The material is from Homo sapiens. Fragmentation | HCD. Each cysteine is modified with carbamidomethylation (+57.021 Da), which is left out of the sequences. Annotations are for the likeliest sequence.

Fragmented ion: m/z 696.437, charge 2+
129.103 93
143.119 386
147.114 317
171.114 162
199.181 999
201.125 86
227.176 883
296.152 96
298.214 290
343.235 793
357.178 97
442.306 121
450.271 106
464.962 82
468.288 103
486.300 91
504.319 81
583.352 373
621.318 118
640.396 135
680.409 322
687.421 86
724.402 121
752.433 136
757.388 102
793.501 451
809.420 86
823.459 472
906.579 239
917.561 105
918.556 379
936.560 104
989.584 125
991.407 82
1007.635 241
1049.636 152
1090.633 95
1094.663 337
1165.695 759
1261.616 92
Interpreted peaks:
129.103 → y_1-H2O
147.114 → y_1
199.181 → a_2
227.176 → b_2
298.214 → b_3
343.235 → y_3
442.306 → y_4
468.288 → b_5-H2O
486.300 → b_5
504.319 → y_9++
583.352 → y_11++
680.409 → y_6
687.421 → prec-H2O++
793.501 → y_7
906.579 → y_8
1007.635 → y_9
1049.636 → b_10
1094.663 → y_10
1165.695 → y_11
Interpretation: LLASTILTHVPVK - 99%
PTMs: none | Formula: C65H114N16O17 | Explained intensity: 68% | Source protein: DNA-directed RNA polymerase III subunit RPC2 (POLR3B, Q9NW08) | Organism: Homo sapiens | Measured neutral mass: 1390.859 Da | Order not fixed by the main ion series: T8-H9, P11-V12